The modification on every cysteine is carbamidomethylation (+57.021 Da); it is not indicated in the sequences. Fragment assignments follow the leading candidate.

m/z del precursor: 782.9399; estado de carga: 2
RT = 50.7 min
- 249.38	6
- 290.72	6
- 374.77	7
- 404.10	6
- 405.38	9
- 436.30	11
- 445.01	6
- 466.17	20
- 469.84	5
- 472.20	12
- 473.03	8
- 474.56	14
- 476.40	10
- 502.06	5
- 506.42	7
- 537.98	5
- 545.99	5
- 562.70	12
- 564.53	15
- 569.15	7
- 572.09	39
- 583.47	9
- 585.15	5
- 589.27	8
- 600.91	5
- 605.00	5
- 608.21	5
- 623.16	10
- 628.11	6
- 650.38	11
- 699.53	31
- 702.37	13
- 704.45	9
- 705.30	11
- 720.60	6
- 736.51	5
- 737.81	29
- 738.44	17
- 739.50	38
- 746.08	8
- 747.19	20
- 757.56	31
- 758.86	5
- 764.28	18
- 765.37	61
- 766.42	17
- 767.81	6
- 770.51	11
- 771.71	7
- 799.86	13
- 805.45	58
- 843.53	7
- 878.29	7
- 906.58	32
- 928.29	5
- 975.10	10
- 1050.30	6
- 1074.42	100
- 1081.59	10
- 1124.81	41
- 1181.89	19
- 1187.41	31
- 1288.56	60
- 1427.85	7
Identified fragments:
| m/z | ion |
|---|---|
| 466.17 | y4 |
| 906.58 | y8 |
| 1074.42 | y10 |
| 537.98 | y10++ |
| 1187.41 | y11 |
| 1288.56 | y12 |
| 585.15 | y11-H2O++ |
| 1081.59 | b10-H2O |
First choice: YLTLPADVLITSMK
Confidence in the match: very likely, 90%
Modified residues: none; Formula: C72H121N15O21S; Error: +4.5 ppm; Matched intensity: 25%; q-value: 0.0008; Neutral mass: 1563.865 Da; Order not shown by the fragments: Y1-L2, P5-A6, D7-I10, T11-K14

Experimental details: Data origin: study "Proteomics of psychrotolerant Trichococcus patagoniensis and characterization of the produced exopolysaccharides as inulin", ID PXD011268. organism=Trichococcus patagoniensis. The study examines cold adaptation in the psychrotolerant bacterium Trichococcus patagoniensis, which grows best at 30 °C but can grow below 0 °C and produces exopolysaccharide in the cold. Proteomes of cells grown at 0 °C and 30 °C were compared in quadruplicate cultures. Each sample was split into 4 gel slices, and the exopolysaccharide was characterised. Digestion enzyme: trypsin. The spectra come from LTQ Orbitrap, and fragmentation was by CID. Low-resolution MS/MS; allow 0.5 m/z on fragment masses.